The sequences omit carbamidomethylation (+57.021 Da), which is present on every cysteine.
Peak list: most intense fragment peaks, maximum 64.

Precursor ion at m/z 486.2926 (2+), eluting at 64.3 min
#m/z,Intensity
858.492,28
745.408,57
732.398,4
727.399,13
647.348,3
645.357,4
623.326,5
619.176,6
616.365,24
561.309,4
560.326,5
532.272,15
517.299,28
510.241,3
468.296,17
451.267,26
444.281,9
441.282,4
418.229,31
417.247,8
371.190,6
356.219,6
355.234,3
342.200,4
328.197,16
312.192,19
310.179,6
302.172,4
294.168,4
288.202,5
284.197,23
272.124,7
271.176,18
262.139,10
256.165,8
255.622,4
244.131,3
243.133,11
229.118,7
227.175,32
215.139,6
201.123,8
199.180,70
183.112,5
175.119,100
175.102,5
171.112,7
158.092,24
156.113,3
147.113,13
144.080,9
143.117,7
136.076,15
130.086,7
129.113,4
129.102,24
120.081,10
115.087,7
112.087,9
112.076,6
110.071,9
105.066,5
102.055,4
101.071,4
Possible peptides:
#1 ILEVVK(+27.99)DK | 0.90
Mods: formylation on K6; Chemical formula: C44H78N10O14; Theoretical neutral mass: 970.5699 Da; Precursor error: +0.8 ppm; Cleavages seen: 7 of 7; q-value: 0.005; Protein: Cytochrome c oxidase subunit 5A, mitochondrial (Cox5a, P12787); Protein positions: 104-111; Order not shown by the fragments: none
Fragment ions: y(1)+ 147.113 | y(2)+ 262.139 | y(3)+ 418.229 | y(4)+ 517.299 | y(5)+ 616.365 | y(6)+ 745.408 | y(7)+ 858.492 | b(2)+ 227.175 | b(3)+ 356.219 | y(1)-H2O+ 129.102 | y(1)-NH3+ 130.086 | y(2)-H2O+ 244.131 | y(6)-H2O+ 727.399 | a(2)+ 199.180 | internal LEV 342.200 | internal VVK(+27.99) 355.234 | internal VK(+27.99)D 371.190 | Imm-E 102.055

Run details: Species: Mus musculus. Experimental condition: genotype: wild type; material: heart; extract: integral membrane fraction (carbonate-extracted); time: adult. The proteins had been digested by trypsin.